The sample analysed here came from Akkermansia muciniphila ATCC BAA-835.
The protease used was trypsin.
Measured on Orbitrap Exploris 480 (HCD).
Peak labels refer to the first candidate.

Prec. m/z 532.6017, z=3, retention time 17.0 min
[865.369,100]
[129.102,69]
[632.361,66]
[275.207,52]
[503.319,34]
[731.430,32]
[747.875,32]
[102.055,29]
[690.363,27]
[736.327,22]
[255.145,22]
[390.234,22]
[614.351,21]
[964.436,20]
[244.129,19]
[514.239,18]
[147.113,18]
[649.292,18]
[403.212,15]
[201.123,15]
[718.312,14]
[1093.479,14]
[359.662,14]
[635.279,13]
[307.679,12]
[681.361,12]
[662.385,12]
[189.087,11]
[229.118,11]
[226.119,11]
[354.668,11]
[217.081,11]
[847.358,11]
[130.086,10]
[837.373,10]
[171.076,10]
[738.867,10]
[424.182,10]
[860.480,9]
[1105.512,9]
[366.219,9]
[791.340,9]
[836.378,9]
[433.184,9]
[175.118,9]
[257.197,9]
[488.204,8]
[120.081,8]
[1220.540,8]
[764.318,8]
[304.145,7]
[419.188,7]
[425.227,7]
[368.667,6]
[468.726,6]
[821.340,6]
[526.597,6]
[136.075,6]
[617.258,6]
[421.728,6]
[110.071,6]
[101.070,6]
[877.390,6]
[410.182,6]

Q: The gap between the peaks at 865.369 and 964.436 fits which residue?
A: Spacing 99.067 -> valine (V), residue mass 99.068.

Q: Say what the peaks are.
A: 102.055 = immonium E; 120.081 = immonium F; 129.102 = y1-H2O; 130.086 = y1-NH3; 147.113 = y1; 189.087 = a2; 201.123 = internal EV-CO; 217.081 = b2; 229.118 = internal EV; 244.129 = internal DK; 257.197 = y2-H2O; 275.207 = y2; 307.679 = y5-H2O(2+); 359.662 = b6-H2O(2+); 366.219 = y6(2+); 368.667 = b6(2+); 390.234 = y3; 424.182 = b7-H2O(2+); 433.184 = b7(2+); 503.319 = y4; 526.597 = p-H2O(3+); 614.351 = y5-H2O; 632.361 = y5; 635.279 = b5; 681.361 = y11-H2O(2+); 690.363 = y11(2+); 718.312 = b6-H2O; 731.430 = y6; 736.327 = b6; 738.867 = y12-H2O(2+); 747.875 = y12(2+); 837.373 = a7; 847.358 = b7-H2O; 860.480 = y7; 865.369 = b7; 964.436 = b8; 1093.479 = b9

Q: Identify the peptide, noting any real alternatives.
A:
#1 TDDRFTEVEIDKK [99%]